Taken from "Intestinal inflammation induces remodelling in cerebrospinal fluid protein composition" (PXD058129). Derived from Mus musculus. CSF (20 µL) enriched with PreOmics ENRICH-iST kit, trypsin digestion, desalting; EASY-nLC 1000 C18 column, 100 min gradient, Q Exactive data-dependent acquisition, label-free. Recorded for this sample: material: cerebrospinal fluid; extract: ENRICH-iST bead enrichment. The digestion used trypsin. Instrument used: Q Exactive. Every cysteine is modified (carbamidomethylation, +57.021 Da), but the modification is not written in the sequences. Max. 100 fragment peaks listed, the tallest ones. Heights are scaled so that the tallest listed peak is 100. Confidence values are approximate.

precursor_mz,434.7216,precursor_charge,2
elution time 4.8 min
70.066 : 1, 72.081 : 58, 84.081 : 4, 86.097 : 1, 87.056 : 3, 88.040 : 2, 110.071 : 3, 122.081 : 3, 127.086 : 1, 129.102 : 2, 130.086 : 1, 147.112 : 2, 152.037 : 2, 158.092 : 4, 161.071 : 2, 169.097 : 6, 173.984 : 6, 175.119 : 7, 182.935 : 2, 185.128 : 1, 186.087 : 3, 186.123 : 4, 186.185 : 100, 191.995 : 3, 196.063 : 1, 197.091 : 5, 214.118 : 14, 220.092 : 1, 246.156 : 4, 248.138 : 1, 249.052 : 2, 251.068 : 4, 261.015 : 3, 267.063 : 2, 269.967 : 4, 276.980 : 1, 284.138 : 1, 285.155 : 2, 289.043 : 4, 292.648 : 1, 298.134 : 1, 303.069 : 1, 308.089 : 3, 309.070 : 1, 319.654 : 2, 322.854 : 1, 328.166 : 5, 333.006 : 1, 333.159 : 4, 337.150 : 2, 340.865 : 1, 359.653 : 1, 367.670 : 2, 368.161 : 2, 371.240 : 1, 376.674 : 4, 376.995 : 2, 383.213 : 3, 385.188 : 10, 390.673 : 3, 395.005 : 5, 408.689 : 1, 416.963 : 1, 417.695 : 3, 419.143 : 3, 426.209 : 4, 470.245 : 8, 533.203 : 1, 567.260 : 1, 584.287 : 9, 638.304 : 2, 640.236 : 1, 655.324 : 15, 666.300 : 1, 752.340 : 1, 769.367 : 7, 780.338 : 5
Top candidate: VNANSHAR
Confidence: confident, 99%
Modifications: none | Monoisotopic mass: 867.4311 Da | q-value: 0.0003 | Species: Mus musculus | Residues the ladder does not order: none
Peaks accounted for: immonium V at 72.08; immonium N at 87.06; immonium H at 110.07; y1-NH3 at 158.09; y1 at 175.12; int NA at 186.09; a2 at 186.12; b2-NH3 at 197.09; b2 at 214.12; y2 at 246.16; y5-NH3²⁺ at 284.14; b3 at 285.16; y5²⁺ at 292.65; y6-NH3²⁺ at 319.65; y6²⁺ at 328.17; y7-NH3²⁺ at 376.67; y3 at 383.21; y7²⁺ at 385.19; parent-NH3²⁺ at 426.21; y4 at 470.25; y5-NH3 at 567.26; y5 at 584.29; y6-NH3 at 638.30; y6 at 655.32; y7-NH3 at 752.34; y7 at 769.37